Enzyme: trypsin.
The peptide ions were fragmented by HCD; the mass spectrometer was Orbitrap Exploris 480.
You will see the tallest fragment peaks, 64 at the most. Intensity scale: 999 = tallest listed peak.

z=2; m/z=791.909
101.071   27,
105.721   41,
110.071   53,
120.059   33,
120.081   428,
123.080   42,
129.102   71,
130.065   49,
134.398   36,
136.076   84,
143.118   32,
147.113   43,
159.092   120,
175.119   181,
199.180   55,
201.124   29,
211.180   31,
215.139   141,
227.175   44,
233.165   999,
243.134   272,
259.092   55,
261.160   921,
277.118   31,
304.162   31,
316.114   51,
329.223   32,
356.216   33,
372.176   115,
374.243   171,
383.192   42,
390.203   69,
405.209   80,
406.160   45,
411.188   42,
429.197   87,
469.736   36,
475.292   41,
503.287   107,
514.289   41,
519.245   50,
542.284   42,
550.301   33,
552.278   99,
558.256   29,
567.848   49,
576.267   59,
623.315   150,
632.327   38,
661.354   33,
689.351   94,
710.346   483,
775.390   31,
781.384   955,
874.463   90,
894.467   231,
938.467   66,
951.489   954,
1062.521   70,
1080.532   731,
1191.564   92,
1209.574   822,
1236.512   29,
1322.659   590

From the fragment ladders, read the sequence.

For the precursor at m/z 791.909 in charge state 2+, the neutral mass is 1581.803 Da.

y ions: C-terminus first, starting mass water plus a proton (19.018):
y1 175.119: +156.101 = R
y2 304.162: +129.043 = E
y3 405.209: +101.047 = T
y4 552.278: +147.069 = F
y5 623.315: +71.037 = A
y6 710.346: +87.031 = S
y7 781.384: +71.038 = A
y8 894.467: +113.083 = L/I
y9 951.489: +57.022 = G
y10 1080.532: +129.043 = E
y11 1209.574: +129.042 = E
y12 1322.659: +113.085 = L/I
Last y ion to MH+: 260.15 = a gap (could be F + L/I, in either order)

b ladder as read from the N-terminus, with a proton (1.007) as the base:
b2 261.160: +260.153 = a gap (could be F + L/I, in either order)
b3 374.243: +113.083 = L/I
b4 503.287: +129.044 = E
b5 632.327: +129.040 = E
b6 689.351: +57.024 = G

These steps get as far as <gap 260.153>LEEGLASAFTER, leaving the gaps open. L stands for leucine or isoleucine, which have the same mass.

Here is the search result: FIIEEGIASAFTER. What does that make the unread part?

260.153: FI, 260.152 by calculation
Calculated mass 1581.804 Da; observed 1581.803 Da.

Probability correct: 99%
Ion assignments: a2 at 233.165; y7 at 781.384; y9 at 951.489; b2 at 261.160; y11 at 1209.574; y10 at 1080.532; y12 at 1322.659; y6 at 710.346; immonium F at 120.081; internal IE at 243.134; y8 at 894.467; y1 at 175.119; b3 at 374.243; y5 at 623.315; internal IE-CO at 215.139; internal IEE at 372.176; b4 at 503.287; y4 at 552.278; b6 at 689.351; y11-H2O at 1191.564; internal IEEG at 429.197; y3 at 405.209; y10-H2O at 1062.521; internal EE at 259.092; internal II-CO at 199.180; internal EEG at 316.114; internal II at 227.175; a4 at 475.292; b5 at 632.327; a6 at 661.354; internal IIE at 356.216; y2 at 304.162